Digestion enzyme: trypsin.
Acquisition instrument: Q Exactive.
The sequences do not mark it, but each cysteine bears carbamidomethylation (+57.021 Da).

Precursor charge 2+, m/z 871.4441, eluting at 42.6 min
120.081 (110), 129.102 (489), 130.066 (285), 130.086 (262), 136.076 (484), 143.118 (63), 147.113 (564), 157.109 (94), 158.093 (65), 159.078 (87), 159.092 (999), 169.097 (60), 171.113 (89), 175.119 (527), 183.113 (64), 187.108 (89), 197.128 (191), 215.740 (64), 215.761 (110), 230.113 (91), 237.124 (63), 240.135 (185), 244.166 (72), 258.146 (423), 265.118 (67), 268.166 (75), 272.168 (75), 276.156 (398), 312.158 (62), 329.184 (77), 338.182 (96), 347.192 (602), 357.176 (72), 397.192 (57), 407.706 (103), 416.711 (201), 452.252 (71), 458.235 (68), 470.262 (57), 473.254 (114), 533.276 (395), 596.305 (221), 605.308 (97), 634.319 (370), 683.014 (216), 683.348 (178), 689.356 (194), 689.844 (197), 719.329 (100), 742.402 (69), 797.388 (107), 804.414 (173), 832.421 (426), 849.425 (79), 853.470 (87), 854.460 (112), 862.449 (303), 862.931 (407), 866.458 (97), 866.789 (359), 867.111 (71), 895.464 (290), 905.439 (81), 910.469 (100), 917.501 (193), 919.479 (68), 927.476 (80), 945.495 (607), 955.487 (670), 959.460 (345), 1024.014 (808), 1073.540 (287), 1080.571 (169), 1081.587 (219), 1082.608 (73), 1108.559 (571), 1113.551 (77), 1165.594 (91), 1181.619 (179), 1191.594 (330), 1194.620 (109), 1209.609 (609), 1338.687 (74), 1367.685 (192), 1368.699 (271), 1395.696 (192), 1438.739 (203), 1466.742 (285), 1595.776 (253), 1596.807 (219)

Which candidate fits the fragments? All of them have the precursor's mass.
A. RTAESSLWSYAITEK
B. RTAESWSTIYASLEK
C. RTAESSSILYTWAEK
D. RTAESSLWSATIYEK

It is C, RTAESSSILYTWAEK.

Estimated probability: 0.99
Fragment assignments: 147.113 is y1; 276.156 is y2; 347.192 is y3; 533.276 is y4; 634.319 is y5; 797.388 is y6; 910.469 is y7; 458.235 is b4; 719.329 is b7; 832.421 is b8; 416.711 is b8++; 945.495 is b9; 473.254 is b9++; 1108.559 is b10; 1209.609 is b11; 605.308 is b11++; 1395.696 is b12; 1466.742 is b13; 1595.776 is b14; 129.102 is y1-H2O; 130.086 is y1-NH3; 258.146 is y2-H2O; 329.184 is y3-H2O; 407.706 is b8-H2O++; 927.476 is b9-H2O; 1191.594 is b11-H2O; 596.305 is b11-H2O++; 689.844 is b12-NH3++; 917.501 is a9; 1080.571 is a10; 1181.619 is a11; 1438.739 is a13; 862.449 is parent-H2O++; 862.931 is parent-NH3++; 237.124 is int. YT-CO; 265.118 is int. YT; 136.076 is immonium Y; 159.092 is immonium W